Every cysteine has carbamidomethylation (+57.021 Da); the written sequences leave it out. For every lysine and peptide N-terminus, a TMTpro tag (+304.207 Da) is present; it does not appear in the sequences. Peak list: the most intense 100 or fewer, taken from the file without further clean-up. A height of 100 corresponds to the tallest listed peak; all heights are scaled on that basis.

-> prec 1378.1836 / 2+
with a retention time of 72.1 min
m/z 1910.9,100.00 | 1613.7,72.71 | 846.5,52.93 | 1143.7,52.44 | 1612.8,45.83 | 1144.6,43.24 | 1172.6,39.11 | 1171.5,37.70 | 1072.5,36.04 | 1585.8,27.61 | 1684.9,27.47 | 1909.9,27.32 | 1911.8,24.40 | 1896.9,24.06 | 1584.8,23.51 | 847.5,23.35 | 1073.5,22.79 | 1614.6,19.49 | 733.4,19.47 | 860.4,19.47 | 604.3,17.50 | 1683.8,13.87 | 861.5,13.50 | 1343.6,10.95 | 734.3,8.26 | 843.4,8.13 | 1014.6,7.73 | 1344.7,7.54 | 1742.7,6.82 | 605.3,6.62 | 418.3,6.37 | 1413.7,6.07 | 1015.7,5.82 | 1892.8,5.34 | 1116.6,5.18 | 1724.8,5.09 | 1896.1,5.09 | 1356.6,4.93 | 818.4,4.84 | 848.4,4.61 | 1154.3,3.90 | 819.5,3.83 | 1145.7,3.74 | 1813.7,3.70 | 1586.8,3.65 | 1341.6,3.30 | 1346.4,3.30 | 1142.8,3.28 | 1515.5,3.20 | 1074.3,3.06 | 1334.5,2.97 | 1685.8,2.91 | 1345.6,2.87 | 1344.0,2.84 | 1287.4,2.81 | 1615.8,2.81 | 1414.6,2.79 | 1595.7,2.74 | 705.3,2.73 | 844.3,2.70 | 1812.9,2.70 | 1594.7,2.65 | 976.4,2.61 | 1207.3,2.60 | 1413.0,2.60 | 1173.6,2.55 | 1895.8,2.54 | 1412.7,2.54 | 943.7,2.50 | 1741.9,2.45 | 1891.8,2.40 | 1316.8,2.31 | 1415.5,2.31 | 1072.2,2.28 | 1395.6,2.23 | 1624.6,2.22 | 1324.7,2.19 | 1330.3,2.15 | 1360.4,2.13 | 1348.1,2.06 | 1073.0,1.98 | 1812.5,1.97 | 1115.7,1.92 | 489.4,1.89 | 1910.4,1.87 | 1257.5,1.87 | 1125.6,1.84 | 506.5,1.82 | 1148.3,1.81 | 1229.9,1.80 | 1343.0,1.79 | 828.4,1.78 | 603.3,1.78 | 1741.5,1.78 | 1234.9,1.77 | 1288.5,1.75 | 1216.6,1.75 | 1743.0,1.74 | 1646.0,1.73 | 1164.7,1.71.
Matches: {"IADELPAEPTAGDVPDQEVEEAR": 0.99}
Modifications: only the fixed ones; Formula: C111[13C]7H188N28[15N]2O45; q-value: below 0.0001; From protein: NAD-specific glutamate dehydrogenase, large form (KY5_3163c, A0A291Q8Z4); Position in protein: 221-243; Protein's organism: Streptomyces formicae
Ion assignments:
b5 846.5
b8 1143.7
y15 1612.8
b8 iso1 1144.6
y10 1171.5
y9 1072.5
b13 iso1 1585.8
y18 1909.9
b13 1584.8
b5 iso1 847.5
b4 733.4
y7 860.4
b3 604.3
b14 1683.8
y7 iso1 861.5
y12 1343.6
b4 iso1 734.3
y7-NH3 843.4
b7 1014.6
b3 iso1 605.3
b1 418.3
b7 iso1 1015.7
y18-NH3 1892.8
y16-NH3 1724.8
b16 1896.1
a5 818.4
y17 iso1 1813.7
b10 1341.6
a4 705.3
y7-NH3 iso1 844.3
y17 1812.9
y15-H2O 1594.7
b11 1412.7
b6 943.7
y16 1741.9
y18-H2O 1891.8
b10-NH3 1324.7
b8-H2O 1125.6

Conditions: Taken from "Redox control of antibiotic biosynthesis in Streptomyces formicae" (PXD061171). Species of origin: Streptomyces formicae. Conditions of this sample: material: whole-cell biomass; medium: SFM agar; time: 5 days growth. Proteins were proteolysed with trypsin. The mass spectrometer used was Orbitrap Eclipse, with CID as the fragmentation method. Fragment tolerance: 0.5 m/z.